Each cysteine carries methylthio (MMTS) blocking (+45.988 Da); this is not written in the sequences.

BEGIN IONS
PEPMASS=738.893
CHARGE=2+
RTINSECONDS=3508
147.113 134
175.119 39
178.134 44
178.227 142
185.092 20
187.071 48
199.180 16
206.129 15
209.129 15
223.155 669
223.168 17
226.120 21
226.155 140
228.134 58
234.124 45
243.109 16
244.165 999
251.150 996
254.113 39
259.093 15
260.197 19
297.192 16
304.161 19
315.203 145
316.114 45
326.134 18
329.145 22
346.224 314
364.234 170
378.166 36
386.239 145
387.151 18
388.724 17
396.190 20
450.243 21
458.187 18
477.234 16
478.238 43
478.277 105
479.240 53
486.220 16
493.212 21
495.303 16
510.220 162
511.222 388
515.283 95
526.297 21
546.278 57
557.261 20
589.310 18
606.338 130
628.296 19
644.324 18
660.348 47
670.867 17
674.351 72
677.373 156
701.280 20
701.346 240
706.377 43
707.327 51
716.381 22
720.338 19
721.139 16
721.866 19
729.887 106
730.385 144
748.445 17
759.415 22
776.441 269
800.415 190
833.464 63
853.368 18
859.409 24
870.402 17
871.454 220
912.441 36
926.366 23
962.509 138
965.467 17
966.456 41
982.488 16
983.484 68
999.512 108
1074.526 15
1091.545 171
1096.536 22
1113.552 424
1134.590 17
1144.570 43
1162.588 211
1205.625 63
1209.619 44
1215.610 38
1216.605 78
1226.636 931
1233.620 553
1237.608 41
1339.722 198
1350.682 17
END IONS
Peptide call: HLLNQAVGEEAAPK
Confidence in the match: high, 99%
Modifications: none; Bond coverage: 13 of 13; Protein: Nuclear speckle splicing regulatory protein 1 (Nsrp1, Q5NCR9); Location: 185-198; Taxon: Mus musculus; Observed mass: 1475.771 Da; Stretches of unproven order: none
Identified fragments: 147.11 y1; 244.17 y2; 315.20 y3; 386.24 y4; 515.28 y5; 644.32 y6; 701.35 y7; 800.42 y8; 871.45 y9; 999.51 y10; 1113.55 y11; 1226.64 y12; 1339.72 y13; 251.15 b2; 364.23 b3; 478.28 b4; 606.34 b5; 677.37 b6; 776.44 b7; 388.72 b7²⁺; 833.46 b8; 962.51 b9; 1091.55 b10; 546.28 b10²⁺; 1162.59 b11; 1233.62 b12; 226.16 y2-H2O; 297.19 y3-H2O; 982.49 y10-NH3; 1096.54 y11-NH3; 1209.62 y12-NH3; 346.22 b3-H2O; 589.31 b5-NH3; 660.35 b6-NH3; 759.42 b7-NH3; 1074.53 b10-NH3; 1144.57 b11-H2O; 1215.61 b12-H2O; 1216.61 b12-NH3; 223.16 a2; 748.45 a7; 1134.59 a11; 1205.63 a12; 729.89 p-H2O²⁺; 730.39 p-NH3²⁺; 187.07 internal GE; 228.13 internal LN; 243.11 internal NQ; 259.09 internal EE; 316.11 internal GEE; 387.15 internal GEEA

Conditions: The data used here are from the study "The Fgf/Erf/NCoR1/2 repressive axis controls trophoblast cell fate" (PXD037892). The sample comes from Mus musculus. Sample details: strain: TSGFP trophoblast stem cell line; material: trophoblast stem cells; genotype: Tbl1x-3xFlag overexpression; treatment: PD0325901; dose: 3 µM; extract: anti-FLAG co-immunoprecipitation of nuclear extract, on-bead digest; method: Orbitrap Fusion Lumos. Protease: trypsin. Fragmentation mode: HCD.